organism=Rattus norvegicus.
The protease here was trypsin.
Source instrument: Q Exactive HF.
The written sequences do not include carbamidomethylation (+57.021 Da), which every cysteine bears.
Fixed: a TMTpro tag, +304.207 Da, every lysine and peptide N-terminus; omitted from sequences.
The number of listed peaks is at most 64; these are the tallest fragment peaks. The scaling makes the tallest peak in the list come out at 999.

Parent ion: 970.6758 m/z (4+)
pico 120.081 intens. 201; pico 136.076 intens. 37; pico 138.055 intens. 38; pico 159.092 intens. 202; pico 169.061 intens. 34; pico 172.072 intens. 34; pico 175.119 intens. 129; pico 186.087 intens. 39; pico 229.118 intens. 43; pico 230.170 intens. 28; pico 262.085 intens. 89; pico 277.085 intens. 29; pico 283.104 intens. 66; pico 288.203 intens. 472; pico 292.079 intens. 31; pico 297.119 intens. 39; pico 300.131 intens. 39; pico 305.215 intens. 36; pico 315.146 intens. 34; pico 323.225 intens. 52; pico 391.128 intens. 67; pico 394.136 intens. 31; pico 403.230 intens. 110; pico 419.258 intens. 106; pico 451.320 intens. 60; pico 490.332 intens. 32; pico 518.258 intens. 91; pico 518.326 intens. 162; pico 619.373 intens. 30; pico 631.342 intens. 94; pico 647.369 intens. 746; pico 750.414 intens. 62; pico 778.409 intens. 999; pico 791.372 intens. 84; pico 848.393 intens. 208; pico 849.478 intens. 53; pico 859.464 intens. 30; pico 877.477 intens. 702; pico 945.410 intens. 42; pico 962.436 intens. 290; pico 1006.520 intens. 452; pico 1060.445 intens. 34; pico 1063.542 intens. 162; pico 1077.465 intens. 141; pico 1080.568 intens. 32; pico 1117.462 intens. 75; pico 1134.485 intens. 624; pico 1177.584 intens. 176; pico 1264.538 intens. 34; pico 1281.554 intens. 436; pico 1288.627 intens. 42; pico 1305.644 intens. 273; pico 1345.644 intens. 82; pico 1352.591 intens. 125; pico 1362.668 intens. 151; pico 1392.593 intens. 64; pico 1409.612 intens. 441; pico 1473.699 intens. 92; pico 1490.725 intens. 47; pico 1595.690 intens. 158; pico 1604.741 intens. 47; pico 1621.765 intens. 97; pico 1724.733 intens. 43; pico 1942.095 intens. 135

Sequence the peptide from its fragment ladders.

Precursor m/z 970.6758 at 4+ works out to 3878.674 Da neutral mass.

The y series goes from the C-terminus, and its starting value is water plus a proton (19.018):
y1 175.119: +156.101 = R
y2 288.203: +113.084 = L/I
y3 403.230: +115.027 = D
y4 518.258: +115.028 = D
y5 631.342: +113.084 = L/I
y6 791.372: +160.030 = C(+57.02)
y7 848.393: +57.021 = G
y8 962.436: +114.043 = N
y9 1077.465: +115.029 = D
y10 1134.485: +57.020 = G
y11 1281.554: +147.069 = F
y12 1352.591: +71.037 = A
y13 1409.612: +57.021 = G
y14 1595.690: +186.078 = W
y15 1724.733: +129.043 = E
From: last y ion; to: whole peptide (MH+); difference: 2154.95 = an open gap

The b-ion series, read from the N-terminus, with a start of 1.007 (one proton):
b1 419.258: +418.251 = N with the terminal +304.21
b2 518.326: +99.068 = V
b3 647.369: +129.043 = E
b4 778.409: +131.040 = M
b5 877.477: +99.068 = V
b6 1006.520: +129.043 = E
b7 1063.542: +57.022 = G
b8 1177.584: +114.042 = N
b9 1305.644: +128.060 = Q
b10 1362.668: +57.024 = G
b11 1490.725: +128.057 = Q
b12 1621.765: +131.040 = M

From b 1621.765, y 1724.733 and the neutral mass: 534.19 = an open gap

Reading, N- to C-terminus: NVEMVEGNQGQM[gap 534.19]EWGAFGDNGCLDDLR (unresolved stretches are given as masses). L stands for leucine or isoleucine, which have the same mass.

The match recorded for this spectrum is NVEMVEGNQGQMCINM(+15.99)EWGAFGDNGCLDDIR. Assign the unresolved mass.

Gap 534.19 -> C(+57.02)INM(+15.99) (534.193)
Total: 3878.675 Da calculated, 3878.674 Da from the precursor.

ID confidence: strong
Fragment ions:
120.081 imm F
159.092 imm W
172.072 internal-GN
175.119 y1
186.087 internal-QG
229.118 internal-VE
262.085 internal-NM(+15.99)
277.085 internal-M(+15.99)E
288.203 y2
292.079 internal-MC
300.131 internal-GNQ
305.215 intact tag
315.146 internal-WGA
391.128 internal-NM(+15.99)E
403.230 y3
419.258 b1
490.332 a2
518.258 y4
518.326 b2
619.373 a3
631.342 y5
647.369 b3
750.414 a4
778.409 b4
791.372 y6
848.393 y7
849.478 a5
859.464 b5-18
877.477 b5
945.410 y8-17
962.436 y8
1006.520 b6
1060.445 y9-17
1063.542 b7
1077.465 y9
1117.462 y10-17
1134.485 y10
1177.584 b8
1264.538 y11-17
1281.554 y11
1288.627 b9-17
1305.644 b9
1345.644 b10-17
1352.591 y12
1362.668 b10
1392.593 y13-17
1409.612 y13
1473.699 b11-17
1490.725 b11
1595.690 y14
1604.741 b12-17
1621.765 b12
1724.733 y15